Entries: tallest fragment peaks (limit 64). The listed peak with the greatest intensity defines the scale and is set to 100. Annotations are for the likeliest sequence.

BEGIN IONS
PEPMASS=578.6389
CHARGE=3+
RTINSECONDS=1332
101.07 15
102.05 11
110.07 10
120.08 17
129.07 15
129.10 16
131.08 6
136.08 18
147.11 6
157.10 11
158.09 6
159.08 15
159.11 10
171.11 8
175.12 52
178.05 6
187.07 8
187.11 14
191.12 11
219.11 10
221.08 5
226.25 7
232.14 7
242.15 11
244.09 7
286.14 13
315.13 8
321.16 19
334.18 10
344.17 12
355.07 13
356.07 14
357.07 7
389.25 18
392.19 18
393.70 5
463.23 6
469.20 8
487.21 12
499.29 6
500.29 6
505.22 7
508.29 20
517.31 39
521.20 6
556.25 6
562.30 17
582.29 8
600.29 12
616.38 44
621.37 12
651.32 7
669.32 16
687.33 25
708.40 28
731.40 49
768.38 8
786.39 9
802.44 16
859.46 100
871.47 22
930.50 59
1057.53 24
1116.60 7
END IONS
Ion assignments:
m/z 175.12: y1 +R
m/z 389.25: y3 +TL
m/z 517.31: y4 +Q
m/z 616.38: y5 +V
m/z 731.40: y6 +D
m/z 802.44: y7 +A
m/z 859.46: y8 +G
m/z 930.50: y9 +A
m/z 1116.60: y11 +SV
m/z 159.08: b2 +TG
m/z 505.22: b6
m/z 158.09: y1-NH3
m/z 499.29: y4-H2O
m/z 500.29: y4-NH3
m/z 487.21: b6-H2O
m/z 600.29: b7-H2O
m/z 687.33: b8-H2O
m/z 786.39: b9-H2O
m/z 131.08: a2
m/z 129.07: AG internal
m/z 159.11: SV-CO internal
m/z 171.11: VA internal
m/z 187.07: AD internal
m/z 187.11: SV internal
m/z 244.09: GAD internal
m/z 286.14: ADV internal
m/z 315.13: AGAD internal
m/z 101.07: immonium Q
Ranking: {"TGSGTTLSVAGADVQTLR": 0.99}
Monoisotopic mass: 1732.8955 Da
Matched intensity: 57%

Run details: Proteins were cut into peptides with trypsin. Analysis was carried out on Orbitrap Exploris 480.